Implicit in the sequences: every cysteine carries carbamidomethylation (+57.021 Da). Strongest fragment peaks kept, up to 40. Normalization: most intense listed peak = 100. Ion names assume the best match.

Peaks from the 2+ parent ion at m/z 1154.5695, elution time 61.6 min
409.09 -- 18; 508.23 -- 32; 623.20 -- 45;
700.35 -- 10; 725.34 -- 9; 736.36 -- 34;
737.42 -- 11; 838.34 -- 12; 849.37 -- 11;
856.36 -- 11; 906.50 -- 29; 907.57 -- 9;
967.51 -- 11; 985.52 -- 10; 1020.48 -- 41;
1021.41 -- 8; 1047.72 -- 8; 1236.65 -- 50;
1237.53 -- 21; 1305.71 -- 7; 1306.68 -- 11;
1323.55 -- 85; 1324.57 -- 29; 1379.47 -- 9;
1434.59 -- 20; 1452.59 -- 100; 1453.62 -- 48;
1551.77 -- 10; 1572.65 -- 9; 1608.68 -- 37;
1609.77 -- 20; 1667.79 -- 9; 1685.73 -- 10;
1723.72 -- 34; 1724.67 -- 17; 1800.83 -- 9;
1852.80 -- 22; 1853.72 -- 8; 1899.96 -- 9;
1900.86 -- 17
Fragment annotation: 409.09: y3; 508.23: y4; 623.20: y5; 700.35: b7; 736.36: y6; 737.42: y6 isotope; 838.34: b9-H2O; 849.37: y7; 856.36: b9; 906.50: y8; 907.57: y8 isotope; 967.51: b10-H2O; 985.52: b10; 1020.48: y9; 1021.41: y9 isotope; 1047.72: y20++; 1236.65: y11; 1237.53: y11 isotope; 1305.71: y12-H2O; 1323.55: y12; 1324.57: y12 isotope; 1434.59: y13-H2O; 1452.59: y13; 1453.62: y13 isotope; 1551.77: y14; 1572.65: b16; 1608.68: y15; 1609.77: y15 isotope; 1667.79: b17-H2O; 1685.73: b17; 1723.72: y16; 1724.67: y16 isotope; 1800.83: b18; 1852.80: y17; 1853.72: y17 isotope; 1899.96: b19
Proposed peptide: LTAGLEDGVESSENGLLDVYAR
Match confidence: very high, 99%
Chemical formula: C98H158N26O38
Error: +0.6 ppm
Cleavages seen: 15 of 21
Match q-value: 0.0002
From protein: Uncharacterized protein (TCDM_10537, V5D2Y5)
Protein positions: 345-366
Taxon: Trypanosoma cruzi
Observed mass: 2307.124 Da
Residues whose order the peaks leave open: L1-T2, A3-L5, S12-E13, Y20-R22

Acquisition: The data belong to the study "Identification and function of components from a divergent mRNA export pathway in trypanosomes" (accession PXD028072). The sample analysed here came from Trypanosoma cruzi Dm28c. The study looks for protein interactors of the mRNA export factors TcSub2 and TceIF4AIII in Trypanosoma cruzi, to find new parts of the trypanosome mRNA maturation and export machinery. Each bait purification is paired with a wild-type control purification. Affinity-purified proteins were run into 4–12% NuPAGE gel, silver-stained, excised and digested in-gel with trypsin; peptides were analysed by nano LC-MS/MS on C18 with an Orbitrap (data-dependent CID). The sample: strain: Dm28c; genotype: wild type. Cleavage enzyme: trypsin. Data were collected on LTQ Orbitrap XL ETD. Fragment masses are of low resolution, good to about 0.5 m/z.